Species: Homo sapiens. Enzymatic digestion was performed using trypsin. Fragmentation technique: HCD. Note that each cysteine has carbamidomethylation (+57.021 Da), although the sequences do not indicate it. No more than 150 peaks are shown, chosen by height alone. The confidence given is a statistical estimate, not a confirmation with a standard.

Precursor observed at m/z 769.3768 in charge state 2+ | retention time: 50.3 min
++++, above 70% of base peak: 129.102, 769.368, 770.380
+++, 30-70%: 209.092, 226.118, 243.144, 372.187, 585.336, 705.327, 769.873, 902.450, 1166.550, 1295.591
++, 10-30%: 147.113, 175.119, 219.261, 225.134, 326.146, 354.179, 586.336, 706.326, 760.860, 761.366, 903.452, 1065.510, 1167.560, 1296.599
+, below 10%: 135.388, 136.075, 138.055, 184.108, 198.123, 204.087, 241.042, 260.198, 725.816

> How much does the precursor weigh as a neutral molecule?
Mass (neutral) 1536.739 Da, computed as (m/z − 1.00728) × 2.

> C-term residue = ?
Lysine, symbol K.

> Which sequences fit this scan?
NKQ[+0.9840]TYSTEPNNLK (99%)

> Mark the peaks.
* 129.102 = y1-H2O
* 136.075 = immonium Y
* 147.113 = y1
* 225.134 = b2-H2O
* 226.118 = b2-NH3
* 243.144 = b2
* 260.198 = y2
* 326.146 = int(PNN)
* 354.179 = b3-H2O
* 372.187 = b3
* 585.336 = y5
* 586.336 = y5 isotope
* 705.327 = b6-H2O
* 706.326 = b6-H2O isotope
* 760.860 = precursor-NH3++
* 761.366 = precursor-NH3++ isotope
* 902.450 = y8
* 903.452 = y8 isotope
* 1065.510 = y9
* 1166.550 = y10
* 1167.560 = y10 isotope
* 1295.591 = y11
* 1296.599 = y11 isotope

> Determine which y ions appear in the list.
y1, y2, y5, y8, y9, y10 and y11.

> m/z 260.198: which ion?
The signal at m/z 260.198 is annotated y2: the last 2 residues (LK), charge 1+.

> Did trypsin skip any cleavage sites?
1 skipped, after K2.

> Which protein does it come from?
Large ribosomal subunit protein eL28 (RPL28, P46779), residues 21 to 33.